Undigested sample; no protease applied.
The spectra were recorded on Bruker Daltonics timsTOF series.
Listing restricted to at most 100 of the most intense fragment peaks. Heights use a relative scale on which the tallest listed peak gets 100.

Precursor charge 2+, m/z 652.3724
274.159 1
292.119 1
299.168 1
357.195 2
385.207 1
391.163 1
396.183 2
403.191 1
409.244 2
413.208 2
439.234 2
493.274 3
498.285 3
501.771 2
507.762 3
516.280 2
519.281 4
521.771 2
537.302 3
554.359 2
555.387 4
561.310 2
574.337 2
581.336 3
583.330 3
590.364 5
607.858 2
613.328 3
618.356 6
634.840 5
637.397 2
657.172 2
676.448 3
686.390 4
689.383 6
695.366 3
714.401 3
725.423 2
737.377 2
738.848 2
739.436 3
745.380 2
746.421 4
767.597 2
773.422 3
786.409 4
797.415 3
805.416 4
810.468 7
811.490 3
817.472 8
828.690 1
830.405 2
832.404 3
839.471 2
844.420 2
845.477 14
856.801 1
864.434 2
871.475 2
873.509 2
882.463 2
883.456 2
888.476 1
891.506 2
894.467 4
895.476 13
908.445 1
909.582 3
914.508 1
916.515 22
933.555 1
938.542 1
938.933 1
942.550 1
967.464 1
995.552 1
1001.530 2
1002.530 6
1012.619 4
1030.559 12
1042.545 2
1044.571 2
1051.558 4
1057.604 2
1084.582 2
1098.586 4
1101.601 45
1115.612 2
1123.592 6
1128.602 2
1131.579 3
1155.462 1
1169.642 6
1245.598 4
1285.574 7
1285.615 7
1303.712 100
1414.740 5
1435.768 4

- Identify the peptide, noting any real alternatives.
  YQKVVAGVANALA - very strong

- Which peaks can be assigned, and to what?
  [(686.390, "y8"), (1012.619, "y11"), (292.119, "b2"), (519.281, "b4"), (618.356, "b5"), (689.383, "b6"), (746.421, "b7"), (845.477, "b8"), (916.515, "b9"), (1030.559, "b10"), (1101.601, "b11"), (607.858, "b12++"), (995.552, "y11-NH3"), (498.285, "y11-NH3++"), (403.191, "b3-NH3"), (1084.582, "b11-NH3"), (590.364, "a5"), (1303.712, "p"), (299.168, "int NAL")]